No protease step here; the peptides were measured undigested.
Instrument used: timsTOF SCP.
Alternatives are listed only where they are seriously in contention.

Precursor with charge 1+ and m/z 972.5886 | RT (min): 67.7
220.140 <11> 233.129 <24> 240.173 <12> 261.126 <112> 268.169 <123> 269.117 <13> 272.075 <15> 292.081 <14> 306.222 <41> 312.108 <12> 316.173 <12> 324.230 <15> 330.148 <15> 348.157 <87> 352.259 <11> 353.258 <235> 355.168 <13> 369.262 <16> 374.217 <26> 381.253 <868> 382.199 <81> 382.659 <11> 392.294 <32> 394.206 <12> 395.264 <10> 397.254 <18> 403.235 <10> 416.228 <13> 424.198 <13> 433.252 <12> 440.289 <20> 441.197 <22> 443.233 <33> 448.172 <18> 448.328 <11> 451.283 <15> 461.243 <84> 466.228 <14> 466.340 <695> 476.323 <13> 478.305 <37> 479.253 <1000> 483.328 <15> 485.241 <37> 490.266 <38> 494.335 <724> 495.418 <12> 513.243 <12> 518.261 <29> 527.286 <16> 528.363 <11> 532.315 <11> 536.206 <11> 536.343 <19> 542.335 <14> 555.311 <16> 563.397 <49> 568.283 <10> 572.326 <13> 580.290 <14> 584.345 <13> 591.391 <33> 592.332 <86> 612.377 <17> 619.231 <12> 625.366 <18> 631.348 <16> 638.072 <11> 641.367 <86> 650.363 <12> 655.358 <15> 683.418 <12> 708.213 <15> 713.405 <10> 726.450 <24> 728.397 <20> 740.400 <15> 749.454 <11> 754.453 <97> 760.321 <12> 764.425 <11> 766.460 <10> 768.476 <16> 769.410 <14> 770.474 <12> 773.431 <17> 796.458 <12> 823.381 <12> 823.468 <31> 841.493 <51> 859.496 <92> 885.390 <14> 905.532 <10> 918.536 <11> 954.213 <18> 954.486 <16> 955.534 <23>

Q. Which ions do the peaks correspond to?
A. 382.20 -> y3 | 479.25 -> y4 | 592.33 -> y5 | 859.50 -> y8 | 324.23 -> b3 | 381.25 -> b4 | 494.34 -> b5 | 591.39 -> b6 | 754.45 -> b7 | 841.49 -> b8 | 461.24 -> y4-H2O | 631.35 -> y6-H2O | 476.32 -> b5-H2O | 823.47 -> b8-H2O | 353.26 -> a4 | 466.34 -> a5 | 563.40 -> a6 | 726.45 -> a7 | 233.13 -> internal PY-CO | 261.13 -> internal PY | 268.17 -> internal PIG | 330.15 -> internal PYS-H2O | 348.16 -> internal PYS | 478.31 -> internal PIGIP | 641.37 -> internal PIGIPY

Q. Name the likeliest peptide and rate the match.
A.
#1 LPIGIPYSI | 0.99

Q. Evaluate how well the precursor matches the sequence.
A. The theoretical m/z is 972.5764, which gives an error of +12.5 ppm.

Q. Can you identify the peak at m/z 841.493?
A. Peak at m/z 841.493, assigned b8: the first 8 residues (LPIGIPYS), charge 1+.

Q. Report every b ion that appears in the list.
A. b3, b4, b5, b6, b7 and b8.